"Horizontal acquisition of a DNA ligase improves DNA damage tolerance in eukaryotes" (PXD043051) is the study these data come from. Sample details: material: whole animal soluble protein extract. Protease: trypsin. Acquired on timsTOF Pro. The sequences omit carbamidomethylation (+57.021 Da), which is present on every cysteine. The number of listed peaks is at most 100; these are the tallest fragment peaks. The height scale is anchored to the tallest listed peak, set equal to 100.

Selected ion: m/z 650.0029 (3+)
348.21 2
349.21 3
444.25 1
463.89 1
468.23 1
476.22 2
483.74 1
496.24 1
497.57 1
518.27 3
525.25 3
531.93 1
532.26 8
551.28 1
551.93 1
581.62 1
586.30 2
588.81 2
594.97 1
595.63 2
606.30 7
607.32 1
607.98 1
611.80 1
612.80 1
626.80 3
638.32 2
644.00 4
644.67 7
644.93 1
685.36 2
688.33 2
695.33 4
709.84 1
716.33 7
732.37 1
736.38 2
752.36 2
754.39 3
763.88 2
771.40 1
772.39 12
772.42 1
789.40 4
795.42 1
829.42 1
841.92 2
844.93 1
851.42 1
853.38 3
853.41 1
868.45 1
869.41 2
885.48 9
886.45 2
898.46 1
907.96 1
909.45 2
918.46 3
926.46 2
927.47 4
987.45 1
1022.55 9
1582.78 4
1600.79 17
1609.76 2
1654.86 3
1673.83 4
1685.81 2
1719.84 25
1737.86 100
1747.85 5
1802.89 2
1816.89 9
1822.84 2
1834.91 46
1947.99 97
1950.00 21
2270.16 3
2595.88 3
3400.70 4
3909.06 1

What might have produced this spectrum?
LPHGQQQHHLSAQHTTK
Confidence in the match: very strong, 99%

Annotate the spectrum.
349.21 y3, 685.36 y6, 772.39 y7, 885.48 y8, 1022.55 y9, 1600.79 y14, 1737.86 y15, 1834.91 y16, 348.21 b3, 789.40 b7, 926.46 b8, 532.26 b9^2+, 588.81 b10^2+, 754.39 y7-H2O, 868.45 y8-NH3, 763.88 y13-NH3^2+, 1719.84 y15-H2O, 1816.89 y16-H2O, 909.45 y16-NH3^2+, 771.40 b7-H2O, 1582.78 b14-NH3, 841.92 b15-H2O^2+, 898.46 a8, 644.00 prec-H2O^3+, 1947.99 prec

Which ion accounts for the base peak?
That's y15 at m/z 1737.86, in other words the last 15 residues (HGQQQHHLSAQHTTK), charge 1+.